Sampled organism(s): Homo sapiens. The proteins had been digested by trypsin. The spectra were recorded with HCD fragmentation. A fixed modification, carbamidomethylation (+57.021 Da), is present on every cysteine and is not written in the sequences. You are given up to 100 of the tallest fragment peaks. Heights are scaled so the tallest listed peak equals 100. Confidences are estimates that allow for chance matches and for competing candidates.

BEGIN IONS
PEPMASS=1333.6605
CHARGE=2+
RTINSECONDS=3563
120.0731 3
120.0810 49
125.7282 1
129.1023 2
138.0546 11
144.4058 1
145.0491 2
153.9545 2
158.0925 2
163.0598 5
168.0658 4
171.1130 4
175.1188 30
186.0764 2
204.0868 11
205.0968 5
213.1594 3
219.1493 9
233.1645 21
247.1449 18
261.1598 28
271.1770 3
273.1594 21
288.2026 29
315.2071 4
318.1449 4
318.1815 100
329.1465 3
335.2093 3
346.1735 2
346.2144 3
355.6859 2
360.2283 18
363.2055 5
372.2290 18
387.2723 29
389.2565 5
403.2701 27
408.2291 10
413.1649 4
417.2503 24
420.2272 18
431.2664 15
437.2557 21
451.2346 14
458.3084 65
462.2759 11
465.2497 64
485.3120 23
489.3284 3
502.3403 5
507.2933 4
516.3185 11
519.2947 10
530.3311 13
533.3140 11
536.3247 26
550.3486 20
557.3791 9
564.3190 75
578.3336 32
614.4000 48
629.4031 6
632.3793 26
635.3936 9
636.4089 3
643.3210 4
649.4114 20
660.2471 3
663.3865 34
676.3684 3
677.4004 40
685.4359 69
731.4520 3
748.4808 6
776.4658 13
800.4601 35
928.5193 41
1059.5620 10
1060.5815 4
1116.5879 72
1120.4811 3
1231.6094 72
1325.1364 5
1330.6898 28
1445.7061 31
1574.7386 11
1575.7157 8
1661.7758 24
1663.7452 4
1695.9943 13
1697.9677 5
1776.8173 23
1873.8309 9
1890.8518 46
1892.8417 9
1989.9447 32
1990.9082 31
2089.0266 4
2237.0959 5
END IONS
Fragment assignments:
175.1188: y1 +R
288.2026: y2 +L
387.2723: y3 +V
458.3084: y4 +A
557.3791: y5 +V
614.4000: y6 +G
685.4359: y7 +A
800.4601: y8 +D
928.5193: y9 +Q
1059.5620: y10 +M
1116.5879: y11 +G
1231.6094: y12 +D
1330.6898: y13 +V
1445.7061: y14 +D
1574.7386: y15 +E
1661.7758: y16 +S
1776.8173: y17 +D
1890.8518: y18 +N
1989.9447: y19 +V
171.1130: b2 +IG
318.1815: b3 +F
431.2664: b4 +I
578.3336: b5 +F
677.4004: b6 +V
776.4658: b7 +V
158.0925: y1-NH3
271.1770: y2-NH3
1873.8309: y18-NH3
403.2701: a4
649.4114: a6
748.4808: a7
1325.1364: precursor-NH3++
205.0968: internal GF
213.1594: internal VL
219.1493: internal FV-CO
233.1645: internal FI-CO
247.1449: internal FV
261.1598: internal FI
329.1465: internal VND
346.2144: internal FVV
360.2283: internal IFV
408.2291: internal FIF
465.2497: internal GFIF
507.2933: internal FIFV
120.0810: immonium F
Peptide call: IGFIFVVNDSEDVDGMQDAGVAVLR (prob. 99%)
Calculated monoisotopic mass: 2665.3058 Da
Precursor error: +0.3 ppm
Intensity explained: 68%
Bond coverage: 23 of 24
Order not fixed by the main ion series: I1-G2